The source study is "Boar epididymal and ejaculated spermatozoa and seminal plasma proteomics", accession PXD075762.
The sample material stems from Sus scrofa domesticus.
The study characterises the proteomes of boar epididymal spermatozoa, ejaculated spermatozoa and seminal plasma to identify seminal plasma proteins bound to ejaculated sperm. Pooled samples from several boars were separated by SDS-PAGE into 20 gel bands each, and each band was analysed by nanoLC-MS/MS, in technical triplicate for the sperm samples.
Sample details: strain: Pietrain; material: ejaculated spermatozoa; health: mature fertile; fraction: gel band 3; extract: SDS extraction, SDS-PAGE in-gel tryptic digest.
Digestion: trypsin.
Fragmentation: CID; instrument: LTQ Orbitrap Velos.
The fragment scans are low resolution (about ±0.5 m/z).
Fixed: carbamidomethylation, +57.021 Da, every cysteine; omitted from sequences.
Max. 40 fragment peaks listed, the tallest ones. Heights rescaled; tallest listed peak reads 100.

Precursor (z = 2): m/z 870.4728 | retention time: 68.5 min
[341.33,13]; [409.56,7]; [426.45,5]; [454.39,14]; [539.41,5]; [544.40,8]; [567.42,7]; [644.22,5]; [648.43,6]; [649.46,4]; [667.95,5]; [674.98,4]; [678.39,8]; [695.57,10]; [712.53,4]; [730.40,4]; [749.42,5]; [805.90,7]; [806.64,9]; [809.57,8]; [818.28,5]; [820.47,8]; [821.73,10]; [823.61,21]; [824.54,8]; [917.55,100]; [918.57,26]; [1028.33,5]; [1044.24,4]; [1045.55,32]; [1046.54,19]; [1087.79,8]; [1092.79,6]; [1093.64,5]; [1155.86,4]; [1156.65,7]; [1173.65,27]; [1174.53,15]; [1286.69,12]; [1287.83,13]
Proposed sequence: LINLLQQPATSW[Dioxidation]APR
Confidence in the match: 85%
Calculated monoisotopic mass: 1738.9366 Da
Bonds covered: 8 of 14
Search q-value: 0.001
Neutral mass: 1738.931 Da
Order not shown by the fragments: L1-N3, S11-R15
Peaks accounted for:
[341.33,13] [b3]; [409.56,7] [?]; [426.45,5] [a4]; [454.39,14] [b4]; [539.41,5] [a5]; [544.40,8] [y4-NH3]; [567.42,7] [b5]; [644.22,5] [?]; [648.43,6] [y5]; [649.46,4] [?]; [667.95,5] [?]; [674.98,4] [?]; [678.39,8] [b6-NH3]; [695.57,10] [b6]; [712.53,4] [?]; [730.40,4] [?]; [749.42,5] [y6]; [805.90,7] [?]; [806.64,9] [b7-NH3]; [809.57,8] [?]; [818.28,5] [?]; [820.47,8] [y7]; [821.73,10] [?]; [823.61,21] [b7]; [824.54,8] [b7 M+1]; [917.55,100] [y8]; [918.57,26] [y8 M+1]; [1028.33,5] [?]; [1044.24,4] [?]; [1045.55,32] [y9]; [1046.54,19] [y9 M+1]; [1087.79,8] [?]; [1092.79,6] [b10]; [1093.64,5] [b10 M+1]; [1155.86,4] [?]; [1156.65,7] [y10-NH3]; [1173.65,27] [y10]; [1174.53,15] [y10 M+1]; [1286.69,12] [y11]; [1287.83,13] [?]